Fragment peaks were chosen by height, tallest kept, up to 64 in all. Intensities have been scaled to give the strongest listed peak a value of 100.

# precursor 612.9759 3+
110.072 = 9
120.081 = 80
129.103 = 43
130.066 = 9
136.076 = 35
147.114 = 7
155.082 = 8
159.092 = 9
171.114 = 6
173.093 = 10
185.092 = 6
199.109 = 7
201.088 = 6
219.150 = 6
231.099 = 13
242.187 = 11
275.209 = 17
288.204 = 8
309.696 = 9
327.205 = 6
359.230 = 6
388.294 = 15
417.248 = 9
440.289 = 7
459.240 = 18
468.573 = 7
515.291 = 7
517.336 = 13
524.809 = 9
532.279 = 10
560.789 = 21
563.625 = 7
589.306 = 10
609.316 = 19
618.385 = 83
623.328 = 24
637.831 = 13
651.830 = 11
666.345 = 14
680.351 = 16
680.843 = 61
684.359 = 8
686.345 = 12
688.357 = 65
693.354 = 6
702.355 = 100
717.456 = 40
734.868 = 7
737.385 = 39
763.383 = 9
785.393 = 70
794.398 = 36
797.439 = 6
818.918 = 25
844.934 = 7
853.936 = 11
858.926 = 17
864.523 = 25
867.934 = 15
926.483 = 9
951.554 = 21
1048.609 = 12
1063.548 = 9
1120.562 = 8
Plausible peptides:
  EAYLDSEERVIDELR | firm, 99%
Chemical formula: C78H125N21O30
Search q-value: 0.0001
Protein match: Stage IV sporulation protein A (DEACI_2607, A0A8S0Y3G1)
Protein positions: 165-179
Species: Acididesulfobacillus acetoxydans
Peak annotations: {"680.843": "y11++", "737.385": "y12++", "136.076": "imm Y", "818.918": "y13++", "623.328": "y10++", "532.279": "y4", "173.093": "a2", "417.248": "y3", "288.204": "y2", "515.291": "y8++", "201.088": "b2"}

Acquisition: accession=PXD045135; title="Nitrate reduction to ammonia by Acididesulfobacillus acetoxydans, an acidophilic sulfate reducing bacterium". The biological material was derived from Acididesulfobacillus acetoxydans. Sample details: strain: DSM 29876; material: cells; medium: anoxic basal medium with glycerol and yeast extract; time: mid-exponential phase; treatment: sulfate as electron acceptor (20 mM sulfate). Digestion of the proteins employed trypsin. Instrument: Orbitrap Exploris 480 (fragmentation by HCD).